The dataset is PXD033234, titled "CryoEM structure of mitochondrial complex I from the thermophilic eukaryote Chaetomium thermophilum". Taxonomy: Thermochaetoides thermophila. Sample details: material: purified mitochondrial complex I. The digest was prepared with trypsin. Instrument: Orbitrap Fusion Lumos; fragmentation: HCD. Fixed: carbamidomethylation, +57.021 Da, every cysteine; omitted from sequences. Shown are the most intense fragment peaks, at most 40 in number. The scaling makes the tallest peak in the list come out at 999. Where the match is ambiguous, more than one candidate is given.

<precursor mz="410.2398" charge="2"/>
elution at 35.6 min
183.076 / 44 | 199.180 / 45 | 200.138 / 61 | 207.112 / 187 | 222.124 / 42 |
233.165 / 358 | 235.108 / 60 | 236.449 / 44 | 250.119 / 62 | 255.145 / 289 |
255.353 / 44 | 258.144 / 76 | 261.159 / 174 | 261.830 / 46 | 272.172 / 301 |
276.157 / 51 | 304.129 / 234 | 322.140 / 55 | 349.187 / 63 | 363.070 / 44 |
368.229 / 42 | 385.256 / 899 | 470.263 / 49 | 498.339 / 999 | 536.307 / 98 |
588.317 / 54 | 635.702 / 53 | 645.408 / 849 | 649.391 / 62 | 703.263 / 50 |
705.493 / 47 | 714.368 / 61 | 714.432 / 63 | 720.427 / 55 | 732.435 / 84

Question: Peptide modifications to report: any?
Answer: No reportable modification.

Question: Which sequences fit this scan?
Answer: SSFILPR (0.99)

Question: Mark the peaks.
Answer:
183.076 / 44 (n/a) | 199.180 / 45 (n/a) | 200.138 / 61 (n/a) | 207.112 / 187 (int SF-CO) | 222.124 / 42 (n/a) |
233.165 / 358 (int FI-CO) | 235.108 / 60 (int SF) | 236.449 / 44 (n/a) | 250.119 / 62 (n/a) | 255.145 / 289 (y(2)-NH3) |
255.353 / 44 (n/a) | 258.144 / 76 (n/a) | 261.159 / 174 (int FI) | 261.830 / 46 (n/a) | 272.172 / 301 (y(2)) |
276.157 / 51 (n/a) | 304.129 / 234 (b(3)-H2O) | 322.140 / 55 (b(3)) | 349.187 / 63 (n/a) | 363.070 / 44 (n/a) |
368.229 / 42 (y(3)-NH3) | 385.256 / 899 (y(3)) | 470.263 / 49 (n/a) | 498.339 / 999 (y(4)) | 536.307 / 98 (n/a) |
588.317 / 54 (n/a) | 635.702 / 53 (n/a) | 645.408 / 849 (y(5)) | 649.391 / 62 (n/a) | 703.263 / 50 (n/a) |
705.493 / 47 (n/a) | 714.368 / 61 (n/a) | 714.432 / 63 (y(6)-H2O) | 720.427 / 55 (n/a) | 732.435 / 84 (y(6))

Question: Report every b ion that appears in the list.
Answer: b3.

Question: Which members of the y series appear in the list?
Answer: y2, y3, y4, y5 and y6.